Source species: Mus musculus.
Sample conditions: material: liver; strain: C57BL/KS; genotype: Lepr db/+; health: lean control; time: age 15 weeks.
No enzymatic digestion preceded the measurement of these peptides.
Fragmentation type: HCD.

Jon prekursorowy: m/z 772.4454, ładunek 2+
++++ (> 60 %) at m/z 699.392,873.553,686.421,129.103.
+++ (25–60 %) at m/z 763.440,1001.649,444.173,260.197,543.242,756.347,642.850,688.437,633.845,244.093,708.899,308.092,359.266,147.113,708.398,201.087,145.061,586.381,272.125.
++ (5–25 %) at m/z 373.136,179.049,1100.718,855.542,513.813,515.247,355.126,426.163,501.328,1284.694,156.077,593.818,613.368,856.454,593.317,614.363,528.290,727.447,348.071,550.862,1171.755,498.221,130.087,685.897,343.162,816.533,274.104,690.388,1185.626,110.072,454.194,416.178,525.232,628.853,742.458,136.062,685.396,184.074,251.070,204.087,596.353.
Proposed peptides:
1. GDAEAVKGKGSGKVLK 99%
Modified residues: none
Theoretical neutral mass: 1542.8730 Da
Matched intensity: 76%
Protein's organism: Mus musculus
Neutral mass: 1542.876 Da
Peak identities: 147.11: y1 | 260.20: y2 | 359.27: y3 | 688.44: y7 | 816.53: y8 | 873.55: y9 | 1001.65: y10 | 501.33: y10++ | 1100.72: y11 | 550.86: y11++ | 1171.76: y12 | 586.38: y12++ | 686.42: y14++ | 244.09: b3 | 373.14: b4 | 444.17: b5 | 543.24: b6 | 856.45: b9 | 1185.63: b13 | 593.32: b13++ | 1284.69: b14 | 642.85: b14++ | 699.39: b15++ | 129.10: y1-H2O | 130.09: y1-NH3 | 855.54: y9-H2O | 355.13: b4-H2O | 426.16: b5-H2O | 525.23: b6-H2O | 633.85: b14-H2O++ | 690.39: b15-H2O++ | 145.06: a2 | 416.18: a5 | 515.25: a6 | 763.44: precursor-H2O++ | 201.09: internal AE | 272.13: internal AEA | 593.82: b13++ iso1